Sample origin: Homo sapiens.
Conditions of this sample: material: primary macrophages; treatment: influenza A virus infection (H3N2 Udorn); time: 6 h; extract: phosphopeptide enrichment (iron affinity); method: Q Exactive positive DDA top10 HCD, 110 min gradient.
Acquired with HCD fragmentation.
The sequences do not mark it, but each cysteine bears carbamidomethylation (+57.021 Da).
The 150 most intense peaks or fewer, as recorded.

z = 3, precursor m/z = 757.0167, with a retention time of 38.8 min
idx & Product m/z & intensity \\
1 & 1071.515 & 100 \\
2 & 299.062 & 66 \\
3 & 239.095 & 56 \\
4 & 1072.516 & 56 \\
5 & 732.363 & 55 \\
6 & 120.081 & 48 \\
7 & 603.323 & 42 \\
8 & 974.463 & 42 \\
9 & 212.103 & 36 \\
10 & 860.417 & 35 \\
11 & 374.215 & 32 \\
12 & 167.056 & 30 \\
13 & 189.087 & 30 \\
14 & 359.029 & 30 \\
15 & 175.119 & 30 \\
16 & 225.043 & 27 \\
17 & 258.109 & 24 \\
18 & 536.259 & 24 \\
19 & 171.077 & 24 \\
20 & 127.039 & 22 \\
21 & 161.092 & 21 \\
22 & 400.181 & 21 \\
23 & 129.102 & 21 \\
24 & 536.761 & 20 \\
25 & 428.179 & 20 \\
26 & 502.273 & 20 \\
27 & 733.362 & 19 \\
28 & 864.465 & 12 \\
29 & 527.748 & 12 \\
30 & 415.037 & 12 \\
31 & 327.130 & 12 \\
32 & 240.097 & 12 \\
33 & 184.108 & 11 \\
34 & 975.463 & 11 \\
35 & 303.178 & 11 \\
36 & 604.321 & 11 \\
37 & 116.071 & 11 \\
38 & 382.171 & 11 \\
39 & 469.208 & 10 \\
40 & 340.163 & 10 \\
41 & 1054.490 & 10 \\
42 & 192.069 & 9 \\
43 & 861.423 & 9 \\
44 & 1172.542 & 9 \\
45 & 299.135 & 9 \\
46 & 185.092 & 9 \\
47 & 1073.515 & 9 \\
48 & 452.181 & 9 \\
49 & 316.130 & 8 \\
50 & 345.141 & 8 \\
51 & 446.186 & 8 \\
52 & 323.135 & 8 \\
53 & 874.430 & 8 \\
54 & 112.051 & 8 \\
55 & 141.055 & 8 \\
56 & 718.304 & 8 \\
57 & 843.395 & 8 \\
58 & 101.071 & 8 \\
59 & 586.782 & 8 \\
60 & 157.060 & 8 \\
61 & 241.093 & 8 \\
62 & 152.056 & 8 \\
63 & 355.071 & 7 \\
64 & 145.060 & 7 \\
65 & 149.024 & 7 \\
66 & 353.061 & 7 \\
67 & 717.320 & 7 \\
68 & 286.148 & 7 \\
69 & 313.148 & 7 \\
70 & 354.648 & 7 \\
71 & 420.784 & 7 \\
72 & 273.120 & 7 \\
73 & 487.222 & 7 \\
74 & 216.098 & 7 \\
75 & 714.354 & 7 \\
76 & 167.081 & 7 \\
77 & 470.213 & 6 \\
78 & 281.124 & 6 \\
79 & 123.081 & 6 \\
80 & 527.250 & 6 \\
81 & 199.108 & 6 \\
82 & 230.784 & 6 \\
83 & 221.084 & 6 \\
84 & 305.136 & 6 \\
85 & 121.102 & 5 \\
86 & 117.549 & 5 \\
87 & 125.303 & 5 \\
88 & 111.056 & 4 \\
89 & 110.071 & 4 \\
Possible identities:
* TSSSTPSNTSFTPNQETQAQR | 0.99
Chemical formula: C91H145N29O39
Mass error: +1.2 ppm
Bond coverage: 11 of 20
Protein match: Myeloid cell nuclear differentiation antigen (MNDA, P41218)
Position in protein: 178-198
Species: Homo sapiens
Order taken from the database: T1-S2, S3-F11
Ions assigned: 101.071: imm(Q), 120.081: imm(F), 161.092: a2, 167.081: internal-PS-18, 171.077: b2-18, 175.119: y1, 184.108: internal-PN-28, 185.092: internal-PS, 189.087: b2, 199.108: internal-TP, 212.103: internal-PN, 216.098: internal-NT, 258.109: b3-18, 281.124: internal-PSN-18, 286.148: y2-17, 299.135: internal-PSN, 303.178: y2, 313.148: internal-TPN, 340.163: internal-PNQ, 345.141: b4-18, 374.215: y3, 400.181: internal-TPSN, 446.186: b5-18, 469.208: internal-PNQE, 470.213: internal-PNQE 13C, 502.273: y4, 527.250: y9-18(2+), 527.748: y9-17(2+), 536.259: y9(2+), 536.761: y9(2+) 13C, 586.782: y10(2+), 603.323: y5, 604.321: y5 13C, 714.354: y6-18, 732.363: y6, 733.362: y6 13C, 843.395: y7-17, 860.417: y7, 861.423: y7 13C, 974.463: y8, 975.463: y8 13C, 1054.490: y9-17, 1071.515: y9, 1072.516: y9 13C, 1073.515: y9 13C2